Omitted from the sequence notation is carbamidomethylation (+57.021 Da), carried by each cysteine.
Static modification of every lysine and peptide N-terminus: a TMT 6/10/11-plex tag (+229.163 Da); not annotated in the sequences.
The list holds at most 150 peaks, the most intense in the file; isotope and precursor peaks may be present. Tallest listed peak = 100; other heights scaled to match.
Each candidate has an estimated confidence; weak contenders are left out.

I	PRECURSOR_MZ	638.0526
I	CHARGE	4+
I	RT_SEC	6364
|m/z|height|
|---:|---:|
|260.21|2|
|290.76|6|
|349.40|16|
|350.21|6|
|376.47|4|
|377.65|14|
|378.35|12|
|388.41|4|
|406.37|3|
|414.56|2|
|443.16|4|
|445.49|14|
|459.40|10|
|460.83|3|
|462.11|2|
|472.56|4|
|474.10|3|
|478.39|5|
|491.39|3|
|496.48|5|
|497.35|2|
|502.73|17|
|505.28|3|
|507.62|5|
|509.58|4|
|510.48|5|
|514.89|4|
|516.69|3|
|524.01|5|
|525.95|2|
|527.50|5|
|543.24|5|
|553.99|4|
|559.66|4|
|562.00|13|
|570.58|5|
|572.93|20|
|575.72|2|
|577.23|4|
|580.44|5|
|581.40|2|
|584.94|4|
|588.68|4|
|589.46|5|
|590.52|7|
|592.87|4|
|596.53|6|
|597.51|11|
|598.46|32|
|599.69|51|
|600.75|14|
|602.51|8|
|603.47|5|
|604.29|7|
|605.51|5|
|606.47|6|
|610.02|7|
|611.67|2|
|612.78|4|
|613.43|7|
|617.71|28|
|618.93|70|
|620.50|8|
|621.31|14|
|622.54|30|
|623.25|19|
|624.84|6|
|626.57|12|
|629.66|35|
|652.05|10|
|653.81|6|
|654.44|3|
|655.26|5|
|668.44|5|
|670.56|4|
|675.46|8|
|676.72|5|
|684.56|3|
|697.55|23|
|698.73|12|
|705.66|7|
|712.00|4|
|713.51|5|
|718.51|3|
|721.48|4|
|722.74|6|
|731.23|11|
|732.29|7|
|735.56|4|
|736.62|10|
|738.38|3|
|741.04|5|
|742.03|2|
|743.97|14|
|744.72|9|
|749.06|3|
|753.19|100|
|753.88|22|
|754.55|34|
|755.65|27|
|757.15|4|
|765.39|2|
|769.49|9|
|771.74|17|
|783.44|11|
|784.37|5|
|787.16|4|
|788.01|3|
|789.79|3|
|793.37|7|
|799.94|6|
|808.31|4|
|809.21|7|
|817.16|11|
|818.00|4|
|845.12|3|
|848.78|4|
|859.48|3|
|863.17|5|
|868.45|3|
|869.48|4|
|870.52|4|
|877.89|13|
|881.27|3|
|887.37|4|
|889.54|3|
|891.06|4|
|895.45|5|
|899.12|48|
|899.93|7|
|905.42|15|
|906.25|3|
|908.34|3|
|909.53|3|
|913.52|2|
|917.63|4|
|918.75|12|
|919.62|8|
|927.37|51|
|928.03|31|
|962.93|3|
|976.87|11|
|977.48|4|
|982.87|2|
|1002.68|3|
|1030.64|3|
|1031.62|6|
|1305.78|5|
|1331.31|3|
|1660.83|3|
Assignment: IPSAVGYQPTLATDM[Oxidation]GTMQER + a calcium ion in place of two protons (+37.947 Da) (site open)
Confidence in the match: moderate
Not ruled out: IPSAVGYQPTLATDMGTM[Oxidation]QER with a calcium ion in place of two protons (+37.947 Da) (unlocalised) [very weak]
Protein's organism: Mus musculus
Explained peaks (best match): 349.40 b(5)++; 459.40 b(7)++; 527.50 b(3); 562.00 y(9)++; 597.51 y(10)++; 598.46 b(4); 622.54 b(10)++; 697.55 b(5); 698.73 b(5) isotope; 736.62 b(6)-H2O; 743.97 y(13)-H2O++; 753.19 y(13)++; 754.55 b(6); 817.16 y(14)++; 917.63 b(7); 927.37 y(16)++; 976.87 y(17)++

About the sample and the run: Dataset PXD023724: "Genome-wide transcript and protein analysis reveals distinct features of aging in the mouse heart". The sample was sourced from Mus musculus. Sample details: strain: Diversity Outbred; material: heart; mixed in run: 10 mice of ages 6, 12 and 18 months, both sexes. Proteins were proteolysed with trypsin. MS2 spectra: CID, acquired on Orbitrap Fusion. Fragment tolerance: 0.5 m/z.